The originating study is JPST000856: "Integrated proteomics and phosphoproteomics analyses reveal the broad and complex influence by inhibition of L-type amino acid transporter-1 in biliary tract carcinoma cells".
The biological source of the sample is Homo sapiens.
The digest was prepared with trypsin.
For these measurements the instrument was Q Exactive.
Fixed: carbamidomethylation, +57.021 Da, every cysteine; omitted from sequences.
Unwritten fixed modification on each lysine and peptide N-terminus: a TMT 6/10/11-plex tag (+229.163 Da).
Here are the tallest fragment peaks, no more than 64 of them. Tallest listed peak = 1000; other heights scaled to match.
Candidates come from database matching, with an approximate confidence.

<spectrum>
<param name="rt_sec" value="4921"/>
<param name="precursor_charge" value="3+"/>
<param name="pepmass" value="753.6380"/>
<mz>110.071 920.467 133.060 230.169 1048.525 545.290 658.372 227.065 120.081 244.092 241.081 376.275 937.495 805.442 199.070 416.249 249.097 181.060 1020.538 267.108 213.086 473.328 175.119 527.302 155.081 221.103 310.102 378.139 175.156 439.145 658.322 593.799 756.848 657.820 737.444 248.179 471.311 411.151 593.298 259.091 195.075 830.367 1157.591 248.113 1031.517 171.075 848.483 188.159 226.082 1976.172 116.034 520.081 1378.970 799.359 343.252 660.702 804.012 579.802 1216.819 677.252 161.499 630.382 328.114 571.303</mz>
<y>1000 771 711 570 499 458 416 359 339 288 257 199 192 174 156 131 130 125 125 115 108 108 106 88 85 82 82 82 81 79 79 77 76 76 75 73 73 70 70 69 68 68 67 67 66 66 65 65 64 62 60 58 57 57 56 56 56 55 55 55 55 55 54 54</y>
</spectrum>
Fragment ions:
imm. H 110.071
y1-NH3 116.034
imm. F 120.081
y1 133.060
intact tag 230.169
internal EE-H2O 241.081
y2-H2O 244.092
internal HE-H2O 249.097
internal EE 259.091
internal HE 267.108
b1 416.249
b2 545.290
b7++ 593.298
b7++ 13C 593.799
a3 630.382
b8++ 657.820
b8++ 13C 658.322
b3 658.372
b10-H3PO4++ 756.848
b4 805.442
b5 920.467
a6 1020.538
b6 1048.525
Candidates:
- WELFDQHEES(ph)EEEEN (confident)
Chemical formula: C91[13C]4H133N21[15N]O40P | Monoisotopic mass: 2257.8892 Da | Mass error: +1.3 ppm | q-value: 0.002 | Protein match: U2 snRNP-associated SURP motif-containing protein (U2SURP, O15042) | Location: 779-793 | Organism: Homo sapiens | Specificity: one end was not made by the enzyme | Order not shown by the fragments: E9-E14